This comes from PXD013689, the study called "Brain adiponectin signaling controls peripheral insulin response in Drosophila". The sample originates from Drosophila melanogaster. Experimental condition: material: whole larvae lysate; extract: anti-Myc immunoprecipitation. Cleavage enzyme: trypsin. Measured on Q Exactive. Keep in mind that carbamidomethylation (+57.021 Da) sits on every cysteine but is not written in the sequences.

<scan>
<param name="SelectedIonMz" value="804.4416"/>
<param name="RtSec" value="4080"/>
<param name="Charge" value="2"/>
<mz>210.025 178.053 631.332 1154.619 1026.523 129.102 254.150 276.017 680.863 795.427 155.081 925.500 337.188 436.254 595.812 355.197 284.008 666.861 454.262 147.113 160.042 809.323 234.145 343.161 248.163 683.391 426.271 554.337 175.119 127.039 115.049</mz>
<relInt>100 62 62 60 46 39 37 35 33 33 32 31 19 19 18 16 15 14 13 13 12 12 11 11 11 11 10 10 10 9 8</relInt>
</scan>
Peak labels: 129.102 [y1-H2O], 147.113 [y1], 155.081 [b2], 248.163 [y2], 254.150 [b3], 337.188 [b4-H2O], 355.197 [b4], 426.271 [a5], 436.254 [b5-H2O], 454.262 [b5], 595.812 [b11 2+], 631.332 [b12 2+], 680.863 [b13 2+], 683.391 [y6], 925.500 [b9], 1026.523 [y9], 1154.619 [y10]
Best hit: PGVTVKDIDQHAVTK
Match probability: 0.99
Next best: none
Molecular formula: C70H118N20O23
Calculated mass: 1606.8679 Da
Error: +0.5 ppm
Matched intensity: 58%
Backbone bonds with an ion: 10 of 14
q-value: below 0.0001
Organism: Drosophila melanogaster
Observed mass: 1606.869 Da